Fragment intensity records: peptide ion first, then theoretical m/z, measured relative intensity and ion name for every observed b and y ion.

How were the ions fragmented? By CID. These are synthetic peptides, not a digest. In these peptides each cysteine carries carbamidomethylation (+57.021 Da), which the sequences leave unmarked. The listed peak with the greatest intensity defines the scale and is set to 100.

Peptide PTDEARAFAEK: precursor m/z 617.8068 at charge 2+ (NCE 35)
[199.108, 4%] b2
[276.155, 9%] y2
[314.135, 16%] b3
[335.661, 2%] b6++
[347.193, 13%] y3
[371.180, 4%] b7++
[396.722, 6%] y7++
[443.177, 14%] b4
[444.714, 8%] b8++
[461.243, 31%] y8++
[480.233, 10%] b9++
[494.261, 9%] y4
[514.214, 4%] b5
[518.757, 33%] y9++
[544.754, 25%] b10++
[565.298, 30%] y5
[569.280, 33%] y10++
[670.315, 15%] b6
[721.399, 11%] y6
[741.353, 12%] b7
[792.436, 32%] y7
[888.421, 35%] b8
[921.479, 29%] y8
[959.458, 58%] b9
[1036.506, 31%] y9
[1088.501, 100%] b10
[1137.553, 16%] y10

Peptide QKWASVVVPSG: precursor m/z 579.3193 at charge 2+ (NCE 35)
[260.124, 92%] y3
[359.193, 20%] y4
[443.240, 1%] b3
[449.761, 3%] b8++
[458.261, 4%] y5
[498.287, 5%] b9++
[514.277, 6%] b4
[515.290, 1%] y10++
[541.803, 11%] b10++
[557.329, 9%] y6
[601.309, 2%] b5
[644.361, 4%] y7
[700.378, 7%] b6
[799.446, 17%] b7
[898.515, 100%] b8
[901.478, 3%] y9

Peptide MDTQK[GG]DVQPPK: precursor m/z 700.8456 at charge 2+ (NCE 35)
[244.166, 11%] y2
[247.075, 2%] b2
[341.218, 100%] y3
[342.190, 11%] y6++
[348.122, 2%] b3
[463.259, 1%] y7++
[469.277, 9%] y4
[476.181, 3%] b4
[527.288, 3%] y8++
[568.345, 20%] y5
[577.812, 51%] y9++
[579.266, 2%] b9++
[627.793, 2%] b10++
[635.325, 7%] y10++
[683.372, 33%] y6
[718.319, 7%] b5
[833.346, 10%] b6
[925.510, 20%] y7
[932.414, 16%] b7
[1053.569, 3%] y8
[1060.473, 86%] b8
[1154.616, 2%] y9
[1157.526, 4%] b9
[1254.578, 1%] b10

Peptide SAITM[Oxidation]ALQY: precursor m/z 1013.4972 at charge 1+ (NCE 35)
[520.244, 5%] b5
[591.281, 25%] b6
[641.296, 7%] y5
[704.365, 51%] b7
[742.344, 12%] y6
[832.423, 100%] b8
[855.428, 5%] y7

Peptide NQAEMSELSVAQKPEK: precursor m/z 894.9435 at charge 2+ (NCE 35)
[276.155, 1%] y2
[314.146, 6%] b3
[373.208, 29%] y3
[443.188, 11%] b4
[443.753, 2%] y8++
[501.303, 13%] y4
[574.229, 5%] b5
[608.333, 2%] y11++
[629.362, 10%] y5
[661.261, 4%] b6
[673.853, 3%] y12++
[700.399, 39%] y6
[738.374, 8%] y13++
[757.369, 1%] b14++
[773.893, 19%] y14++
[790.304, 7%] b7
[799.467, 17%] y7
[821.891, 2%] b15++
[837.922, 2%] y15++
[886.499, 100%] y8
[903.388, 5%] b8
[990.420, 5%] b9
[999.583, 26%] y9
[1089.488, 4%] b10
[1128.626, 16%] y10
[1160.525, 7%] b11
[1215.658, 37%] y11
[1288.584, 6%] b12
[1346.698, 24%] y12
[1416.679, 7%] b13
[1475.741, 15%] y13
[1546.778, 12%] y14
[1642.774, 2%] b15

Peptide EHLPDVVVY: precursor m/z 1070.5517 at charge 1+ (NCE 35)
[380.193, 11%] b3
[479.286, 5%] y4
[592.273, 3%] b5
[691.341, 72%] b6
[790.409, 69%] b7
[804.450, 19%] y7
[889.478, 100%] b8
[941.509, 2%] y8

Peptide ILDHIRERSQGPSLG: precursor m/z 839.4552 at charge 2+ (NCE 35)
[430.230, 2%] y5
[517.299, 2%] b8++
[543.786, 2%] y10++
[592.345, 5%] b5
[600.328, 2%] y11++
[624.844, 5%] b10++
[645.320, 3%] y7
[653.355, 3%] b11++
[668.858, 100%] y12++
[726.371, 6%] y13++
[748.446, 3%] b6
[782.913, 3%] y14++
[801.421, 13%] y8
[877.489, 3%] b7
[930.464, 3%] y9
[1033.590, 1%] b8

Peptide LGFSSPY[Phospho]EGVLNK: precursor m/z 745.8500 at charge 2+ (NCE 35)
[261.156, 3%] y2
[318.181, 7%] b3
[374.240, 9%] y3
[405.213, 12%] b4
[473.308, 1%] y4
[492.245, 8%] b5
[500.231, 10%] y8++
[530.330, 9%] y5
[543.747, 8%] y9++
[587.263, 4%] y10++
[659.372, 4%] y6
[660.797, 14%] y11++
[689.308, 7%] y12++
[832.328, 1%] b7
[902.402, 5%] y7
[961.370, 2%] b8
[999.455, 100%] y8
[1086.487, 48%] y9
[1117.460, 8%] b10
[1173.519, 17%] y10
[1230.544, 6%] b11
[1344.587, 3%] b12